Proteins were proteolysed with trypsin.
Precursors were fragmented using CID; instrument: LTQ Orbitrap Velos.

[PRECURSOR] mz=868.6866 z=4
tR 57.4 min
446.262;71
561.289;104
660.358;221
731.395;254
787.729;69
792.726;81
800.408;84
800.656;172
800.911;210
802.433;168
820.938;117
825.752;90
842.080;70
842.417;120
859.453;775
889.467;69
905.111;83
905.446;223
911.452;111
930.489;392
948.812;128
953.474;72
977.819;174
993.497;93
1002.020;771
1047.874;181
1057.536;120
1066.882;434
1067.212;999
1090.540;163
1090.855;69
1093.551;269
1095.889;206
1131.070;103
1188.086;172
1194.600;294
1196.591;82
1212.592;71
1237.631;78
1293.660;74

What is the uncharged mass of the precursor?
With 1.00728 as the proton mass, (m/z − 1.00728) × 4 = 3470.717 Da.

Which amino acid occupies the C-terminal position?
Lysine, written K.

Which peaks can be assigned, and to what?
446.262	y4
561.289	y5
660.358	y6
731.395	y7
802.433	y8
859.453	y9
930.489	y10
1093.551	y11
1194.600	y12
1293.660	y13
820.938	y16++
889.467	y17++
1002.020	y19++
1188.086	y22++
1237.631	y23++
948.812	y26+++
977.819	y27+++
1047.874	y29+++
1066.882	y30+++
800.408	y30++++
1095.889	y31+++
1212.592	b11
1057.536	y20-NH3++
800.656	y30++++ isotope
800.911	y30++++ 2nd isotope
1067.212	y30+++ isotope

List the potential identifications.
WSGPLSLQEVDEQPQHPLHVTYAGAAVDELGK
Conf.: 99%
Not ruled out: none close